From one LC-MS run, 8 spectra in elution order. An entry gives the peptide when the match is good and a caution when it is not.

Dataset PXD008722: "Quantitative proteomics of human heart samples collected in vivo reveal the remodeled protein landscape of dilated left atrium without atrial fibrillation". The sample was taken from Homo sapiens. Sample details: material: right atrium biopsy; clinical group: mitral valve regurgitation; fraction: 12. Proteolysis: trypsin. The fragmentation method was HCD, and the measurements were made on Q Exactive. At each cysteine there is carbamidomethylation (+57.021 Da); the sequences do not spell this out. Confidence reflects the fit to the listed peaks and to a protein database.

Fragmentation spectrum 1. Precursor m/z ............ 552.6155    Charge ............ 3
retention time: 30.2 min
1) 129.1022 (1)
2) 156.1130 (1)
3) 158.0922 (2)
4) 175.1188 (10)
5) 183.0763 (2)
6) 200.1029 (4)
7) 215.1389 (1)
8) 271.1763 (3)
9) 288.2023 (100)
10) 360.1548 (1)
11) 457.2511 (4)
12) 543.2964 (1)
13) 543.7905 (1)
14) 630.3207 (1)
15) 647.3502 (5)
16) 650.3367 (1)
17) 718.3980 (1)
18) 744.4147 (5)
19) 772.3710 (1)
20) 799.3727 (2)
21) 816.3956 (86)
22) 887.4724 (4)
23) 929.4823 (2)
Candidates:
  LSEGLEGTKYSNVMK (60%)
Observed mass: 1654.825 Da
What each peak is:
1) 129.1022 (1) "y1-H2O"
2) 156.1130 (1) "?"
3) 158.0922 (2) "?"
4) 175.1188 (10) "?"
5) 183.0763 (2) "?"
6) 200.1029 (4) "?"
7) 215.1389 (1) "?"
8) 271.1763 (3) "?"
9) 288.2023 (100) "?"
10) 360.1548 (1) "?"
11) 457.2511 (4) "?"
12) 543.2964 (1) "?"
13) 543.7905 (1) "?"
14) 630.3207 (1) "?"
15) 647.3502 (5) "?"
16) 650.3367 (1) "?"
17) 718.3980 (1) "?"
18) 744.4147 (5) "?"
19) 772.3710 (1) "?"
20) 799.3727 (2) "?"
21) 816.3956 (86) "?"
22) 887.4724 (4) "?"
23) 929.4823 (2) "?"

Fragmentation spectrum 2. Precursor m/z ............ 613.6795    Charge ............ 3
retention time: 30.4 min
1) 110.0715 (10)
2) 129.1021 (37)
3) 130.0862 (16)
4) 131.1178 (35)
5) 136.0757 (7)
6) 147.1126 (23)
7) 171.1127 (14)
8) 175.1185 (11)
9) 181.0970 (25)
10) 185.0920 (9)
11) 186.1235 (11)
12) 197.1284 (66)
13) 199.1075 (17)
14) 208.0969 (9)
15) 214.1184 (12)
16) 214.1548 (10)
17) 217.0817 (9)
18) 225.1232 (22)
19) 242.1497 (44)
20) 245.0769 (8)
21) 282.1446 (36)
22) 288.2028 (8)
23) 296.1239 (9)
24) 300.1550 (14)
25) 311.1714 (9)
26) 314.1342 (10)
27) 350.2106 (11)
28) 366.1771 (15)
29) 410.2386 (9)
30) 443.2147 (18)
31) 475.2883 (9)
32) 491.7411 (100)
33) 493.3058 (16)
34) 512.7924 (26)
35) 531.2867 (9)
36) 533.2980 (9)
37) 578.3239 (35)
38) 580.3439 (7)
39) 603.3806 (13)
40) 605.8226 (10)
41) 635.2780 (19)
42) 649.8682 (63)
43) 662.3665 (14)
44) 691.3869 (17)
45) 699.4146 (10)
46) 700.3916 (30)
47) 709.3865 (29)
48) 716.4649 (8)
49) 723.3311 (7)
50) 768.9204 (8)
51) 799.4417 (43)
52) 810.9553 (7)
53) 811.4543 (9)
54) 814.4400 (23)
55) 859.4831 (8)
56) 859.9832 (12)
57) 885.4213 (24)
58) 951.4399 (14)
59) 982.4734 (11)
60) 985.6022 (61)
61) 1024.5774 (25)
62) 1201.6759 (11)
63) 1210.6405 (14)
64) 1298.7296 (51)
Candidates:
  IQPTTPSEPTAIKSQLK (99%)
Calculated monoisotopic mass: 1838.0149 Da
Share of listed intensity explained: 43%
Observed mass: 1838.017 Da
Order taken from the database: I1-Q2, P3-T4, S7-E8, P9-A11, S14-L16
What each peak is:
1) 110.0715 (10) "?"
2) 129.1021 (37) "y1-H2O"
3) 130.0862 (16) "y1-NH3"
4) 131.1178 (35) "?"
5) 136.0757 (7) "?"
6) 147.1126 (23) "y1"
7) 171.1127 (14) "?"
8) 175.1185 (11) "?"
9) 181.0970 (25) "?"
10) 185.0920 (9) "?"
11) 186.1235 (11) "?"
12) 197.1284 (66) "?"
13) 199.1075 (17) "?"
14) 208.0969 (9) "?"
15) 214.1184 (12) "?"
16) 214.1548 (10) "a2"
17) 217.0817 (9) "?"
18) 225.1232 (22) "b2-NH3"
19) 242.1497 (44) "b2"
20) 245.0769 (8) "?"
21) 282.1446 (36) "int(PTT-H2O)"
22) 288.2028 (8) "?"
23) 296.1239 (9) "int(PSE-H2O)"
24) 300.1550 (14) "int(PTT)"
25) 311.1714 (9) "?"
26) 314.1342 (10) "int(PSE)"
27) 350.2106 (11) "?"
28) 366.1771 (15) "?"
29) 410.2386 (9) "?"
30) 443.2147 (18) "?"
31) 475.2883 (9) "y4"
32) 491.7411 (100) "?"
33) 493.3058 (16) "y9^2+"
34) 512.7924 (26) "?"
35) 531.2867 (9) "?"
36) 533.2980 (9) "y15^3+"
37) 578.3239 (35) "?"
38) 580.3439 (7) "?"
39) 603.3806 (13) "y5"
40) 605.8226 (10) "?"
41) 635.2780 (19) "?"
42) 649.8682 (63) "y12^2+"
43) 662.3665 (14) "?"
44) 691.3869 (17) "y13-H2O^2+"
45) 699.4146 (10) "?"
46) 700.3916 (30) "y13^2+"
47) 709.3865 (29) "?"
48) 716.4649 (8) "y6"
49) 723.3311 (7) "?"
50) 768.9204 (8) "?"
51) 799.4417 (43) "y15^2+"
52) 810.9553 (7) "?"
53) 811.4543 (9) "?"
54) 814.4400 (23) "?"
55) 859.4831 (8) "?"
56) 859.9832 (12) "?"
57) 885.4213 (24) "?"
58) 951.4399 (14) "?"
59) 982.4734 (11) "?"
60) 985.6022 (61) "y9"
61) 1024.5774 (25) "?"
62) 1201.6759 (11) "y11"
63) 1210.6405 (14) "?"
64) 1298.7296 (51) "y12"

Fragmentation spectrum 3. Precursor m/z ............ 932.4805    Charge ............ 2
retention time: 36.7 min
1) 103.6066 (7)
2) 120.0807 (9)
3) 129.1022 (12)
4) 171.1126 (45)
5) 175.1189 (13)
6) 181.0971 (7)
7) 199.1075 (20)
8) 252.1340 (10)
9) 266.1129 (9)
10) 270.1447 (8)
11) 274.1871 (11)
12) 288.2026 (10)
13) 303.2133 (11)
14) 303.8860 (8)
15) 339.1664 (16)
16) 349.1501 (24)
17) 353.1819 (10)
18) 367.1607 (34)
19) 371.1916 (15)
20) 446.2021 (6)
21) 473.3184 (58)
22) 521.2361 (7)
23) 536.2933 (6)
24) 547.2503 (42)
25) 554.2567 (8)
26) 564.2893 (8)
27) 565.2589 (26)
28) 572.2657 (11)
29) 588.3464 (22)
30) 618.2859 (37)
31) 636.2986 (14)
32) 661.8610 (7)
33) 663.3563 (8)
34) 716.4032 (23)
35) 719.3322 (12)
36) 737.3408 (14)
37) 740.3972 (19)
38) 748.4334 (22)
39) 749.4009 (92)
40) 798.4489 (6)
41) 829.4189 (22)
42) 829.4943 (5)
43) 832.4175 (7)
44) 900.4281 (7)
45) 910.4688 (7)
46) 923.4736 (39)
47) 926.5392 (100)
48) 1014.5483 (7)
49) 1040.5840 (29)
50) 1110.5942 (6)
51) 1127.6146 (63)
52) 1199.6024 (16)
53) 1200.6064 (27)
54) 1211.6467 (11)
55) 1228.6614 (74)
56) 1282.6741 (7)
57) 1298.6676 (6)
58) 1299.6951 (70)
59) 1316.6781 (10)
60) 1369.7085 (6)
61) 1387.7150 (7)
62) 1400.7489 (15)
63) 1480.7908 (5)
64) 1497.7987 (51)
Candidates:
  (-17.03)-QGPTPTATSNPIQDGLRK (99%)
Calculated monoisotopic mass: 1862.9486 Da
Share of listed intensity explained: 80%
Observed mass: 1862.946 Da
Order taken from the database: Q1-P3, G15-L16, R17-K18
What each peak is:
1) 103.6066 (7) "?"
2) 120.0807 (9) "?"
3) 129.1022 (12) "y1-H2O"
4) 171.1126 (45) "int(GL)"
5) 175.1189 (13) "?"
6) 181.0971 (7) "int(PT-H2O)"
7) 199.1075 (20) "int(PT)"
8) 252.1340 (10) "int(PTA-H2O)"
9) 266.1129 (9) "b3"
10) 270.1447 (8) "int(PTA)"
11) 274.1871 (11) "?"
12) 288.2026 (10) "?"
13) 303.2133 (11) "y2"
14) 303.8860 (8) "?"
15) 339.1664 (16) "a4"
16) 349.1501 (24) "b4-H2O"
17) 353.1819 (10) "int(GPTP)"
18) 367.1607 (34) "b4"
19) 371.1916 (15) "int(TPTA)"
20) 446.2021 (6) "b5-H2O"
21) 473.3184 (58) "y4"
22) 521.2361 (7) "?"
23) 536.2933 (6) "?"
24) 547.2503 (42) "b6-H2O"
25) 554.2567 (8) "?"
26) 564.2893 (8) "?"
27) 565.2589 (26) "b6"
28) 572.2657 (11) "int(PTATSN)"
29) 588.3464 (22) "y5"
30) 618.2859 (37) "b7-H2O"
31) 636.2986 (14) "b7"
32) 661.8610 (7) "?"
33) 663.3563 (8) "?"
34) 716.4032 (23) "y6"
35) 719.3322 (12) "b8-H2O"
36) 737.3408 (14) "b8"
37) 740.3972 (19) "y14-H2O^2+"
38) 748.4334 (22) "?"
39) 749.4009 (92) "y14^2+"
40) 798.4489 (6) "?"
41) 829.4189 (22) "?"
42) 829.4943 (5) "y7"
43) 832.4175 (7) "?"
44) 900.4281 (7) "?"
45) 910.4688 (7) "?"
46) 923.4736 (39) "prec-H2O^2+"
47) 926.5392 (100) "y8"
48) 1014.5483 (7) "?"
49) 1040.5840 (29) "y9"
50) 1110.5942 (6) "y10-NH3"
51) 1127.6146 (63) "y10"
52) 1199.6024 (16) "?"
53) 1200.6064 (27) "?"
54) 1211.6467 (11) "?"
55) 1228.6614 (74) "y11"
56) 1282.6741 (7) "y12-NH3"
57) 1298.6676 (6) "?"
58) 1299.6951 (70) "y12"
59) 1316.6781 (10) "?"
60) 1369.7085 (6) "?"
61) 1387.7150 (7) "?"
62) 1400.7489 (15) "y13"
63) 1480.7908 (5) "?"
64) 1497.7987 (51) "y14"

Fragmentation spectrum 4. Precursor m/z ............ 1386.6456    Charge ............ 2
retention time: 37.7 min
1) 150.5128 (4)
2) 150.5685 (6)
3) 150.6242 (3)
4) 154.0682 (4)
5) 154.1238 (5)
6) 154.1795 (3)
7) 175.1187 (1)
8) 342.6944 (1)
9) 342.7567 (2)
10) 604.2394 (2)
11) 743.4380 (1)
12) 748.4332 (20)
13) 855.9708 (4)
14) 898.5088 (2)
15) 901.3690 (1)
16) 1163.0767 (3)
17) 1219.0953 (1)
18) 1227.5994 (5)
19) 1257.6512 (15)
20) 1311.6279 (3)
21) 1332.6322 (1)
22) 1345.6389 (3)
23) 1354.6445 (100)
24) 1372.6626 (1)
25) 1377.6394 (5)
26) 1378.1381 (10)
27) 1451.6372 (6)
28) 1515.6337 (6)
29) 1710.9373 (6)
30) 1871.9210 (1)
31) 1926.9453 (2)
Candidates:
  (+42.01)-M(+15.99)EERPAETNANVDNSASPSVAQLAGR (90%)
Calculated monoisotopic mass: 2771.2780 Da
Share of listed intensity explained: 69%
Observed mass: 2771.277 Da
Order taken from the database: M1-E2, P5-E7, T8-D13, N14-S17, P18-G25
What each peak is:
1) 150.5128 (4) "?"
2) 150.5685 (6) "?"
3) 150.6242 (3) "?"
4) 154.0682 (4) "?"
5) 154.1238 (5) "?"
6) 154.1795 (3) "?"
7) 175.1187 (1) "y1"
8) 342.6944 (1) "?"
9) 342.7567 (2) "?"
10) 604.2394 (2) "b4"
11) 743.4380 (1) "?"
12) 748.4332 (20) "?"
13) 855.9708 (4) "?"
14) 898.5088 (2) "y9"
15) 901.3690 (1) "b7"
16) 1163.0767 (3) "y23^2+"
17) 1219.0953 (1) "y24-NH3^2+"
18) 1227.5994 (5) "y24^2+"
19) 1257.6512 (15) "y13"
20) 1311.6279 (3) "?"
21) 1332.6322 (1) "?"
22) 1345.6389 (3) "?"
23) 1354.6445 (100) "prec-CH4SO^2+"
24) 1372.6626 (1) "?"
25) 1377.6394 (5) "prec-H2O^2+"
26) 1378.1381 (10) "prec-NH3^2+"
27) 1451.6372 (6) "b13-CH4SO"
28) 1515.6337 (6) "b13"
29) 1710.9373 (6) "?"
30) 1871.9210 (1) "y19"
31) 1926.9453 (2) "?"

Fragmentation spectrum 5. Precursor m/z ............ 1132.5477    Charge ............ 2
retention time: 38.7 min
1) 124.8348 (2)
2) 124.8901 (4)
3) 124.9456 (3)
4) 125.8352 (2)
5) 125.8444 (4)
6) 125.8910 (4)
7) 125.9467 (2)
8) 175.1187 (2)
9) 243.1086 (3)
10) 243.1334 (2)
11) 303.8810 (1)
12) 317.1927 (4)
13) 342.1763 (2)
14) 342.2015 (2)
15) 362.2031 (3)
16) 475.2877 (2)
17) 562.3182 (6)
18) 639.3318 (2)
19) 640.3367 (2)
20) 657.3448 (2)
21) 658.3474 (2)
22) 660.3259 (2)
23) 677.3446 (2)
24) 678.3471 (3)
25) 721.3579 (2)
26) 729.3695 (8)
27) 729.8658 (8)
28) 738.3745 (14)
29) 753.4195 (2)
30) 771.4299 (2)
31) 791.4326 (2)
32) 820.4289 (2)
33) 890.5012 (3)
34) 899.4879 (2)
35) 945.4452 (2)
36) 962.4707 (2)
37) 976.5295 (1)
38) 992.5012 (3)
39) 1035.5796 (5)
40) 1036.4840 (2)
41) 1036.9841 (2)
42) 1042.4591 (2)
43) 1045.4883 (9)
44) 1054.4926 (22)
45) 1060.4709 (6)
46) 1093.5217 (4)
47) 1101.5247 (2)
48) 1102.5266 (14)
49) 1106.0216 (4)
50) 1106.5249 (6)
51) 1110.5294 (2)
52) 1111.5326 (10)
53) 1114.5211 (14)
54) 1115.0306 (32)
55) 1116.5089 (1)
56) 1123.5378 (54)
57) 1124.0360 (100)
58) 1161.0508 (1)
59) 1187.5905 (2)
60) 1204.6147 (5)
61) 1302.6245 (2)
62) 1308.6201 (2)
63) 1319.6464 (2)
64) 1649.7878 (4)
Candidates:
  YYTVFDRDNNRVGFAEAAR (90%)
Calculated monoisotopic mass: 2263.0770 Da
Share of listed intensity explained: 54%
Observed mass: 2263.081 Da
Order taken from the database: Y1-D6, G13-E16
What each peak is:
1) 124.8348 (2) "?"
2) 124.8901 (4) "?"
3) 124.9456 (3) "?"
4) 125.8352 (2) "?"
5) 125.8444 (4) "?"
6) 125.8910 (4) "?"
7) 125.9467 (2) "?"
8) 175.1187 (2) "y1"
9) 243.1086 (3) "?"
10) 243.1334 (2) "?"
11) 303.8810 (1) "?"
12) 317.1927 (4) "y3"
13) 342.1763 (2) "?"
14) 342.2015 (2) "?"
15) 362.2031 (3) "?"
16) 475.2877 (2) "?"
17) 562.3182 (6) "?"
18) 639.3318 (2) "?"
19) 640.3367 (2) "?"
20) 657.3448 (2) "?"
21) 658.3474 (2) "?"
22) 660.3259 (2) "y12^2+"
23) 677.3446 (2) "?"
24) 678.3471 (3) "?"
25) 721.3579 (2) "y7"
26) 729.3695 (8) "y13-H2O^2+"
27) 729.8658 (8) "y13-NH3^2+"
28) 738.3745 (14) "y13^2+"
29) 753.4195 (2) "?"
30) 771.4299 (2) "?"
31) 791.4326 (2) "?"
32) 820.4289 (2) "y8"
33) 890.5012 (3) "?"
34) 899.4879 (2) "?"
35) 945.4452 (2) "b7"
36) 962.4707 (2) "?"
37) 976.5295 (1) "y9"
38) 992.5012 (3) "?"
39) 1035.5796 (5) "?"
40) 1036.4840 (2) "b18-H2O^2+"
41) 1036.9841 (2) "b18-NH3^2+"
42) 1042.4591 (2) "b8-H2O"
43) 1045.4883 (9) "b18^2+"
44) 1054.4926 (22) "?"
45) 1060.4709 (6) "b8"
46) 1093.5217 (4) "?"
47) 1101.5247 (2) "?"
48) 1102.5266 (14) "?"
49) 1106.0216 (4) "?"
50) 1106.5249 (6) "?"
51) 1110.5294 (2) "?"
52) 1111.5326 (10) "?"
53) 1114.5211 (14) "?"
54) 1115.0306 (32) "?"
55) 1116.5089 (1) "?"
56) 1123.5378 (54) "prec-H2O^2+"
57) 1124.0360 (100) "prec-NH3^2+"
58) 1161.0508 (1) "?"
59) 1187.5905 (2) "y11-NH3"
60) 1204.6147 (5) "y11"
61) 1302.6245 (2) "y12-NH3"
62) 1308.6201 (2) "?"
63) 1319.6464 (2) "y12"
64) 1649.7878 (4) "?"

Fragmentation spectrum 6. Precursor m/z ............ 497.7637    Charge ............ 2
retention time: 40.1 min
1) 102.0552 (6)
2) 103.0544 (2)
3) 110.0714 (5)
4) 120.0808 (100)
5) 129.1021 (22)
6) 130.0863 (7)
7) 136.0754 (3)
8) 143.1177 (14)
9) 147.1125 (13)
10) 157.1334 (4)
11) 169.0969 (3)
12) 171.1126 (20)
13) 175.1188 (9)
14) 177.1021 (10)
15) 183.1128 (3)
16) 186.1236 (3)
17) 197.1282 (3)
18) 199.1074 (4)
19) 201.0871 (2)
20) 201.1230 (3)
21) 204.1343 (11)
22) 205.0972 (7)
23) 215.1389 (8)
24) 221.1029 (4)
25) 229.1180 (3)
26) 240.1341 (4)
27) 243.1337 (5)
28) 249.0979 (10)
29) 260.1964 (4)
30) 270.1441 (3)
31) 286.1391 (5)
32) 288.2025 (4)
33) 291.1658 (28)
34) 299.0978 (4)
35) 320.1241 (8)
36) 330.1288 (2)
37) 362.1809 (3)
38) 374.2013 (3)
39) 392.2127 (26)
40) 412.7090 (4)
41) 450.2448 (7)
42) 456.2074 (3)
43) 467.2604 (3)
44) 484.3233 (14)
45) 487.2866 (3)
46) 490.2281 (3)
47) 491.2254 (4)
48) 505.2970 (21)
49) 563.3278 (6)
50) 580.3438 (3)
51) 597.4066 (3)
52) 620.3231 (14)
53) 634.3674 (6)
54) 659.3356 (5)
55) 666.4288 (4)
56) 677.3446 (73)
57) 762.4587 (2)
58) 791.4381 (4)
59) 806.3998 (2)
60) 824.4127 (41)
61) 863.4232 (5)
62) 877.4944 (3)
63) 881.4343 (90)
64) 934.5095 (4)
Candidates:
  LGFGDLTSGK (99%)
Calculated monoisotopic mass: 993.5131 Da
Share of listed intensity explained: 79%
Observed mass: 993.513 Da
Order taken from the database: none
What each peak is:
1) 102.0552 (6) "?"
2) 103.0544 (2) "?"
3) 110.0714 (5) "?"
4) 120.0808 (100) "F immonium"
5) 129.1021 (22) "y1-H2O"
6) 130.0863 (7) "y1-NH3"
7) 136.0754 (3) "?"
8) 143.1177 (14) "a2"
9) 147.1125 (13) "y1"
10) 157.1334 (4) "?"
11) 169.0969 (3) "?"
12) 171.1126 (20) "b2"
13) 175.1188 (9) "?"
14) 177.1021 (10) "int(GF-CO)"
15) 183.1128 (3) "?"
16) 186.1236 (3) "y2-H2O"
17) 197.1282 (3) "int(LT-H2O)"
18) 199.1074 (4) "?"
19) 201.0871 (2) "?"
20) 201.1230 (3) "int(DL-CO)"
21) 204.1343 (11) "y2"
22) 205.0972 (7) "int(GF)"
23) 215.1389 (8) "int(LT)"
24) 221.1029 (4) "?"
25) 229.1180 (3) "int(DL)"
26) 240.1341 (4) "?"
27) 243.1337 (5) "?"
28) 249.0979 (10) "?"
29) 260.1964 (4) "?"
30) 270.1441 (3) "?"
31) 286.1391 (5) "int(GDL)"
32) 288.2025 (4) "?"
33) 291.1658 (28) "y3"
34) 299.0978 (4) "?"
35) 320.1241 (8) "int(FGD)"
36) 330.1288 (2) "?"
37) 362.1809 (3) "?"
38) 374.2013 (3) "y4-H2O"
39) 392.2127 (26) "y4"
40) 412.7090 (4) "y8^2+"
41) 450.2448 (7) "?"
42) 456.2074 (3) "?"
43) 467.2604 (3) "?"
44) 484.3233 (14) "?"
45) 487.2866 (3) "y5-H2O"
46) 490.2281 (3) "b5"
47) 491.2254 (4) "?"
48) 505.2970 (21) "y5"
49) 563.3278 (6) "?"
50) 580.3438 (3) "?"
51) 597.4066 (3) "?"
52) 620.3231 (14) "y6"
53) 634.3674 (6) "?"
54) 659.3356 (5) "y7-H2O"
55) 666.4288 (4) "?"
56) 677.3446 (73) "y7"
57) 762.4587 (2) "?"
58) 791.4381 (4) "?"
59) 806.3998 (2) "y8-H2O"
60) 824.4127 (41) "y8"
61) 863.4232 (5) "y9-H2O"
62) 877.4944 (3) "?"
63) 881.4343 (90) "y9"
64) 934.5095 (4) "?"

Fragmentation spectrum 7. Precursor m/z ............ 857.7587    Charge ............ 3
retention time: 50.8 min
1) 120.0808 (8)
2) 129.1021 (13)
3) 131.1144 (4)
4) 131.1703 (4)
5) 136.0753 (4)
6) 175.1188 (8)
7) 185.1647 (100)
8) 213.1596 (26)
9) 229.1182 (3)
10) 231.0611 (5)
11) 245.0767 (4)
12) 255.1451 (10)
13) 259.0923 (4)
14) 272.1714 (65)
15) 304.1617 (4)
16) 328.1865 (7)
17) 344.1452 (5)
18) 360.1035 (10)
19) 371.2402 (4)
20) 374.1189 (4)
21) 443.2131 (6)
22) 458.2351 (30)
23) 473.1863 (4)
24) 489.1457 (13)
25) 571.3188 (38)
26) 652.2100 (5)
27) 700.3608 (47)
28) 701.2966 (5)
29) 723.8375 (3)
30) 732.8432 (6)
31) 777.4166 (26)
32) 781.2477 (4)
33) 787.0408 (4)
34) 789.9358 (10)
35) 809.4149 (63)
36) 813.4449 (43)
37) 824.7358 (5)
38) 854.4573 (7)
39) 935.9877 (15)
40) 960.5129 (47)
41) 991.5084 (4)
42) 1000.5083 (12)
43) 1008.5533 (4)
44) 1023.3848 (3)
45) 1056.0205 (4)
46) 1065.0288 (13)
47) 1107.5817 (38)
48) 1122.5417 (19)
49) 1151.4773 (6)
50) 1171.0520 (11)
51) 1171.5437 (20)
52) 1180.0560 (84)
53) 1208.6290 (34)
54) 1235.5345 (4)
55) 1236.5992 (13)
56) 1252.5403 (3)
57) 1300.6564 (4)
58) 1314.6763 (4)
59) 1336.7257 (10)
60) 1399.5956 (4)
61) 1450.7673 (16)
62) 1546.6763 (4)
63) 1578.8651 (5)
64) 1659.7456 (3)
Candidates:
  VIDDEEYEKNKTFFLEIGEPR (99%)
Calculated monoisotopic mass: 2570.2540 Da
Share of listed intensity explained: 84%
Observed mass: 2570.254 Da
Order taken from the database: G18-E19
What each peak is:
1) 120.0808 (8) "F immonium"
2) 129.1021 (13) "?"
3) 131.1144 (4) "?"
4) 131.1703 (4) "?"
5) 136.0753 (4) "Y immonium"
6) 175.1188 (8) "y1"
7) 185.1647 (100) "a2"
8) 213.1596 (26) "b2"
9) 229.1182 (3) "int(ID)"
10) 231.0611 (5) "int(DD)"
11) 245.0767 (4) "int(DE)"
12) 255.1451 (10) "y2-NH3"
13) 259.0923 (4) "int(EE)"
14) 272.1714 (65) "y2"
15) 304.1617 (4) "?"
16) 328.1865 (7) "b3"
17) 344.1452 (5) "int(IDD)"
18) 360.1035 (10) "int(DDE)"
19) 371.2402 (4) "int(KNK)"
20) 374.1189 (4) "int(DEE)"
21) 443.2131 (6) "b4"
22) 458.2351 (30) "y4"
23) 473.1863 (4) "int(IDDE)"
24) 489.1457 (13) "int(DDEE)"
25) 571.3188 (38) "y5"
26) 652.2100 (5) "?"
27) 700.3608 (47) "y6"
28) 701.2966 (5) "b6"
29) 723.8375 (3) "b12-H2O^2+"
30) 732.8432 (6) "b12^2+"
31) 777.4166 (26) "?"
32) 781.2477 (4) "?"
33) 787.0408 (4) "y19^3+"
34) 789.9358 (10) "y13^2+"
35) 809.4149 (63) "?"
36) 813.4449 (43) "y7"
37) 824.7358 (5) "y20^3+"
38) 854.4573 (7) "y14^2+"
39) 935.9877 (15) "y15^2+"
40) 960.5129 (47) "y8"
41) 991.5084 (4) "y16-H2O^2+"
42) 1000.5083 (12) "y16^2+"
43) 1008.5533 (4) "?"
44) 1023.3848 (3) "?"
45) 1056.0205 (4) "y17-H2O^2+"
46) 1065.0288 (13) "y17^2+"
47) 1107.5817 (38) "y9"
48) 1122.5417 (19) "y18^2+"
49) 1151.4773 (6) "?"
50) 1171.0520 (11) "y19-H2O^2+"
51) 1171.5437 (20) "y19-NH3^2+"
52) 1180.0560 (84) "y19^2+"
53) 1208.6290 (34) "y10"
54) 1235.5345 (4) "b10"
55) 1236.5992 (13) "y20^2+"
56) 1252.5403 (3) "?"
57) 1300.6564 (4) "?"
58) 1314.6763 (4) "?"
59) 1336.7257 (10) "y11"
60) 1399.5956 (4) "?"
61) 1450.7673 (16) "y12"
62) 1546.6763 (4) "?"
63) 1578.8651 (5) "y13"
64) 1659.7456 (3) "?"

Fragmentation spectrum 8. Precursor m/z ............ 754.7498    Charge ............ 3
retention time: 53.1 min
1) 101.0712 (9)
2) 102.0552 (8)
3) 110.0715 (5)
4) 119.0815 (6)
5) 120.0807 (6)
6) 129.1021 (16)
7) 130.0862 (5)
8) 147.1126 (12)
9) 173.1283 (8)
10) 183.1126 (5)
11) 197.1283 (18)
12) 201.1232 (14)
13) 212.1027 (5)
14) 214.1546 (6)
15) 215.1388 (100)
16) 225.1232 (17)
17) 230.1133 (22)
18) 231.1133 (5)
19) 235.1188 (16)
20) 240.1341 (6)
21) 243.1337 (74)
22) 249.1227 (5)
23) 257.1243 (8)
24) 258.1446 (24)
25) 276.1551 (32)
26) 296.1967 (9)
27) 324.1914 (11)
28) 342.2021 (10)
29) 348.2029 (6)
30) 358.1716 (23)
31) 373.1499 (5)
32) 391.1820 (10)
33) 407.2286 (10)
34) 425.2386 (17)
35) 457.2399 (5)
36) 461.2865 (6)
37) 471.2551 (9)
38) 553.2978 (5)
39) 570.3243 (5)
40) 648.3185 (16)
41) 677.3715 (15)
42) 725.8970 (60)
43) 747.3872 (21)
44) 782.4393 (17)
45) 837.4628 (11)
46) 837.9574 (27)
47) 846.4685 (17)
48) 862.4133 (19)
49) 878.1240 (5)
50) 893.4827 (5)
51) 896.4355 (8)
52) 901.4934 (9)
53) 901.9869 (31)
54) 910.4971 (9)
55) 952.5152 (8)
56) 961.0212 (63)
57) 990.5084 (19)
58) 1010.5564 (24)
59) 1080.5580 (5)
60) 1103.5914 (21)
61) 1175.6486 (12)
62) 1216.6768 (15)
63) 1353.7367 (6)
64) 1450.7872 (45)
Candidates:
  ELVTQQLPHLLKDVGSLDEK (99%)
Calculated monoisotopic mass: 2261.2267 Da
Share of listed intensity explained: 89%
Observed mass: 2261.228 Da
Order taken from the database: E1-L2, G15-L17
What each peak is:
1) 101.0712 (9) "Q immonium"
2) 102.0552 (8) "a1"
3) 110.0715 (5) "H immonium"
4) 119.0815 (6) "?"
5) 120.0807 (6) "?"
6) 129.1021 (16) "y1-H2O"
7) 130.0862 (5) "y1-NH3"
8) 147.1126 (12) "y1"
9) 173.1283 (8) "int(VT-CO)"
10) 183.1126 (5) "int(VT-H2O)"
11) 197.1283 (18) "?"
12) 201.1232 (14) "int(VT)"
13) 212.1027 (5) "int(TQ-H2O)"
14) 214.1546 (6) "?"
15) 215.1388 (100) "a2"
16) 225.1232 (17) "b2-H2O"
17) 230.1133 (22) "int(TQ)"
18) 231.1133 (5) "?"
19) 235.1188 (16) "int(PH)"
20) 240.1341 (6) "?"
21) 243.1337 (74) "b2"
22) 249.1227 (5) "?"
23) 257.1243 (8) "int(QQ)"
24) 258.1446 (24) "y2-H2O"
25) 276.1551 (32) "y2"
26) 296.1967 (9) "?"
27) 324.1914 (11) "b3-H2O"
28) 342.2021 (10) "b3"
29) 348.2029 (6) "int(LPH)"
30) 358.1716 (23) "int(TQQ)"
31) 373.1499 (5) "?"
32) 391.1820 (10) "y3"
33) 407.2286 (10) "?"
34) 425.2386 (17) "b4-H2O"
35) 457.2399 (5) "int(VTQQ)"
36) 461.2865 (6) "int(LPHL)"
37) 471.2551 (9) "int(TQQL)"
38) 553.2978 (5) "b5-H2O"
39) 570.3243 (5) "?"
40) 648.3185 (16) "y6"
41) 677.3715 (15) "y12^2+"
42) 725.8970 (60) "y13^2+"
43) 747.3872 (21) "y7"
44) 782.4393 (17) "y14^2+"
45) 837.4628 (11) "y15-H2O^2+"
46) 837.9574 (27) "y15-NH3^2+"
47) 846.4685 (17) "y15^2+"
48) 862.4133 (19) "y8"
49) 878.1240 (5) "?"
50) 893.4827 (5) "?"
51) 896.4355 (8) "?"
52) 901.4934 (9) "y16-H2O^2+"
53) 901.9869 (31) "y16-NH3^2+"
54) 910.4971 (9) "y16^2+"
55) 952.5152 (8) "y17-NH3^2+"
56) 961.0212 (63) "y17^2+"
57) 990.5084 (19) "y9"
58) 1010.5564 (24) "y18^2+"
59) 1080.5580 (5) "?"
60) 1103.5914 (21) "y10"
61) 1175.6486 (12) "?"
62) 1216.6768 (15) "y11"
63) 1353.7367 (6) "y12"
64) 1450.7872 (45) "y13"